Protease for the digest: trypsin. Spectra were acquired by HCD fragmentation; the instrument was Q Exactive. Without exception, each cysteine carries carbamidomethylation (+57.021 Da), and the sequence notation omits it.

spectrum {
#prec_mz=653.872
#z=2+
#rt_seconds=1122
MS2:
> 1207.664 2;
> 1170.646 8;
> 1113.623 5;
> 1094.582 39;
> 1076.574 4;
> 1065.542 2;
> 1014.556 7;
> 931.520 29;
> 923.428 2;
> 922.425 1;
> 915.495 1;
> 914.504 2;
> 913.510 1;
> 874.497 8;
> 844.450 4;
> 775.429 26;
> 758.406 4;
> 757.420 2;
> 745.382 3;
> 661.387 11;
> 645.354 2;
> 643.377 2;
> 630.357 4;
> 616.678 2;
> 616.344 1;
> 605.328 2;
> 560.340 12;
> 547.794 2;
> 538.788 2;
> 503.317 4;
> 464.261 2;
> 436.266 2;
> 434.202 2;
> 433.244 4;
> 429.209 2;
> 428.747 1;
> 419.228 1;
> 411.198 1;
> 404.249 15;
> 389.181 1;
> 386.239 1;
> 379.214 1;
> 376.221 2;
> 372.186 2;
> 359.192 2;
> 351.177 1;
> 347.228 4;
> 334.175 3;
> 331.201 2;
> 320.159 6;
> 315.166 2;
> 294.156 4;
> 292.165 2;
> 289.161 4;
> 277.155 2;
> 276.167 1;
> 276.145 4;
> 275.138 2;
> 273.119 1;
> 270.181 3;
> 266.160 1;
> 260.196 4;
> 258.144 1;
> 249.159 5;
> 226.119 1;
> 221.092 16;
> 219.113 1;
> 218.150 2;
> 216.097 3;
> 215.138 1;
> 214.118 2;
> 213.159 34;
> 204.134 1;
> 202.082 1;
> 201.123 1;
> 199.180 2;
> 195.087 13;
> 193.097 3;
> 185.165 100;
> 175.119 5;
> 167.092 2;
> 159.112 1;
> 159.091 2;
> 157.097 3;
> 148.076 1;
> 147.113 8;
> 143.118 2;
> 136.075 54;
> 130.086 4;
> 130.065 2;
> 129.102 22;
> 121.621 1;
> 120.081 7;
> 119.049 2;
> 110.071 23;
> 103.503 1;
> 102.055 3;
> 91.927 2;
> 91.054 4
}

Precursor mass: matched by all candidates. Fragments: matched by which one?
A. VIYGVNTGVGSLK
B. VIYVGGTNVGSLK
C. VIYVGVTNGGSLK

A. Totals of matched b and y ions: 17 for A, 12 for B and 11 for C.

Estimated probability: 99%
Peak identities: 147.113 [y1]; 260.196 [y2]; 347.228 [y3]; 404.249 [y4]; 503.317 [y5]; 560.340 [y6]; 661.387 [y7]; 331.201 [y7++]; 775.429 [y8]; 874.497 [y9]; 931.520 [y10]; 1094.582 [y11]; 547.794 [y11++]; 1207.664 [y12]; 213.159 [b2]; 376.221 [b3]; 433.244 [b4]; 129.102 [y1-H2O]; 130.086 [y1-NH3]; 386.239 [y4-H2O]; 643.377 [y7-H2O]; 757.420 [y8-H2O]; 758.406 [y8-NH3]; 379.214 [y8-H2O++]; 428.747 [y9-H2O++]; 913.510 [y10-H2O]; 1076.574 [y11-H2O]; 538.788 [y11-H2O++]; 185.165 [a2]; 645.354 [parent-NH3++]; 157.097 [GV internal]; 193.097 [YG-CO internal]; 201.123 [SL internal]; 214.118 [VN internal]; 216.097 [NT internal]; 221.092 [YG internal]; 249.159 [IY-CO internal]; 258.144 [TGV internal]; 273.119 [NTG internal]; 277.155 [IY internal]; 315.166 [VNT internal]; 320.159 [YGV internal]; 334.175 [IYG internal]; 372.186 [GVNT internal]; 434.202 [YGVN internal]; 136.075 [imm Y]